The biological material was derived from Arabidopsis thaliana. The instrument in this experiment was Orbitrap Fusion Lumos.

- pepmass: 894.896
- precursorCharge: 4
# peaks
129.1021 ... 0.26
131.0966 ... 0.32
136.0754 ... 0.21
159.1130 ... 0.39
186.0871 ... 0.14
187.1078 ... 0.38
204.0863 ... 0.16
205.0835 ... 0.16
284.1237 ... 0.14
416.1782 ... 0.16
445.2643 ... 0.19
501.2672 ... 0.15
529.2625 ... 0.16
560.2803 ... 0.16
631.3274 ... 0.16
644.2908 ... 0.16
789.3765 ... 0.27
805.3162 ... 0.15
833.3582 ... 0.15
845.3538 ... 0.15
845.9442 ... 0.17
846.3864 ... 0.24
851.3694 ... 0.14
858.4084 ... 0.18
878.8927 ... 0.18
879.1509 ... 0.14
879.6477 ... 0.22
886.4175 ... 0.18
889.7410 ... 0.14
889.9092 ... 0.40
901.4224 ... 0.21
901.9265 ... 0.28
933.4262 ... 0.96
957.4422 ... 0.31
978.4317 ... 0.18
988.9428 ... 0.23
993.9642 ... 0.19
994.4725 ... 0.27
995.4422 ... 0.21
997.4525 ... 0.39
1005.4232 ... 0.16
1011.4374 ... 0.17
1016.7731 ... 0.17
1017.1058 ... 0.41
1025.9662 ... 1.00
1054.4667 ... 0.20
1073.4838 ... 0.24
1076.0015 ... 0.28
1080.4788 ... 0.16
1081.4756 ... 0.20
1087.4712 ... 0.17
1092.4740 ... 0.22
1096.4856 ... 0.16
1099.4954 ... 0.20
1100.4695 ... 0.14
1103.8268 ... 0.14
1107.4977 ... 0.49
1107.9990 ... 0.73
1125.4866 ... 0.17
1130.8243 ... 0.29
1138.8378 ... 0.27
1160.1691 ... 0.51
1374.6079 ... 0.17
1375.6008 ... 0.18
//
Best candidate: VSDGGLDGKDQGSM[Oxidation]YGQSSNSELQINM[Oxidation]DADNRR
Reliability: 0.99
Formula: C140H226N46O60S2; Calculated monoisotopic mass: 3575.5489 Da; Explained intensity: 62%; Bonds covered: 15 of 32; Protein match: Disease resistance protein RLM3 (RLM3, Q9FT77); Residues: 615-647; Neutral mass: 3575.555 Da
Assigned peaks: {"y3 +NRR": 445.2643, "y5 +AD": 631.3274, "y13++": 789.3765, "y14++ +N": 846.3864, "y15++ +S": 889.9092, "y16++ +S": 933.4262, "y17++ +Q": 997.4525, "y18++ +G": 1025.9662, "y19++ +Y": 1107.4977, "y26+++": 978.4317, "y27+++ +D": 1016.7731, "y28+++ +L": 1054.4667, "y29+++ +G": 1073.4838, "y30+++ +G": 1092.4740, "y31+++ +D": 1130.8243, "b2 +VS": 187.1078, "b5 +DGG": 416.1782, "b6 +L": 529.2625, "b7 +D": 644.2908, "y16-CH4SO++": 901.4224, "y17-NH3++": 988.9428, "y18-CH4SO++": 993.9642, "b3-H2O": 284.1237, "a2": 159.1130, "a6": 501.2672, "precursor-CH4SO++++": 878.8927, "int. QG": 186.0871, "imm. Y": 136.0754, "precursor-CH4SO++++ isotope": 879.1509, "y16-CH4SO++ isotope": 901.9265, "y18-CH4SO++ isotope": 994.4725, "y27+++ isotope": 1017.1058, "y19++ isotope": 1107.9990}